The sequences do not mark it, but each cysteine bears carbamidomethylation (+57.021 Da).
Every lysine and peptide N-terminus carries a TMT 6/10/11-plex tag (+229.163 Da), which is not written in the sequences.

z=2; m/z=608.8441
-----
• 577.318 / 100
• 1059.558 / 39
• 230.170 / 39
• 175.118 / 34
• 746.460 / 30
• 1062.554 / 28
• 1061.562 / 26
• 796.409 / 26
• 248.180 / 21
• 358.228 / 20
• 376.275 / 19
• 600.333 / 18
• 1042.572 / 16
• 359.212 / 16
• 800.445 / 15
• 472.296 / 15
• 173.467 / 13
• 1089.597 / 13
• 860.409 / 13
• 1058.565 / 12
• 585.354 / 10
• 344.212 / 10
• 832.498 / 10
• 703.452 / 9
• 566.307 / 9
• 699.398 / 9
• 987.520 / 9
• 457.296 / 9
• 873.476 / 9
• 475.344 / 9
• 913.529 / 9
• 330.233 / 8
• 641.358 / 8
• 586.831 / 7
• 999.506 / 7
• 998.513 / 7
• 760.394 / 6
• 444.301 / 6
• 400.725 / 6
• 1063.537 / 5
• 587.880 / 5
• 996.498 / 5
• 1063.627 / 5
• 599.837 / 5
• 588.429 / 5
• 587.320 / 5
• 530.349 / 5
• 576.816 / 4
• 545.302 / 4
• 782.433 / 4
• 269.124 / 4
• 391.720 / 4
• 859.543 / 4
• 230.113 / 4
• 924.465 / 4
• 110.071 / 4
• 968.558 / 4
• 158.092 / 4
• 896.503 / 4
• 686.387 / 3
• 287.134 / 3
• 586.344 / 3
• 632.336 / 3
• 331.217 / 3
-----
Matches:
- NLQNTLER (secure, 99%)
Modified residues: only the fixed ones
Calculated mass: 1215.6774 Da
Precursor mass error: -3.1 ppm
Intensity explained: 27%
Bond coverage: 7 of 7
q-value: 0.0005
Protein's organism: Chaetomium thermophilum
Observed mass: 1215.674 Da
Residues whose order the peaks leave open: none
Fragment assignments:
158.092	y1-17
175.118	y1
230.170	whole tag
287.134	y2-17
344.212	b1
457.296	b2
585.354	b3
599.837	precursor-18(2+)
600.333	precursor-17(2+)
632.336	y5
699.398	b4
760.394	y6
782.433	b5-18
800.445	b5
873.476	y7
896.503	b6-17
913.529	b6
1042.572	b7

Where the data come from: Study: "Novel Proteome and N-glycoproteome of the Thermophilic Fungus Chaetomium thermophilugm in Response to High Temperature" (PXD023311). The biological material was derived from Thermochaetoides thermophila. Experimental condition: strain: CGMCC 3.17990; material: mycelium; medium: CCM medium; time: 3 days growth; temperature: 30, 50 and 55 °C mixed in one TMT set; fraction: 2. Enzyme used for proteolysis: trypsin. The measurements used Q Exactive Plus as the mass spectrometer and HCD for fragmentation.